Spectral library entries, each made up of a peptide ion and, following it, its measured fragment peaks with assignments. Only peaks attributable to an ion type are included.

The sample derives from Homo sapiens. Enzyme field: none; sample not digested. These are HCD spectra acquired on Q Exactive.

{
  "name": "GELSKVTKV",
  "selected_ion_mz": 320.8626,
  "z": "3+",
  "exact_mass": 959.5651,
  "mass": [72.082,84.045,84.081,86.097,102.055,118.087,159.077,173.129,187.072,201.124,215.139,216.134,230.150,246.181,287.700,329.219,331.216,347.229,387.758,443.274,446.297,574.393,661.425],
  "abundance": [71,9,13,100,18,11,55,7,26,15,5,10,10,8,9,7,22,13,27,7,14,8,16],
  "ann": ["imm. V","imm. E-H2O","imm. K-NH3","imm. L/I","imm. E","y1","a2","internal LS-CO","b2","internal LS","y4-NH3++","internal SK","internal TK","y2","y5++","y3-H2O","y6++","y3","y7++","y8-H2O++","y4","y5","y6"]
}
Confidence: 0.98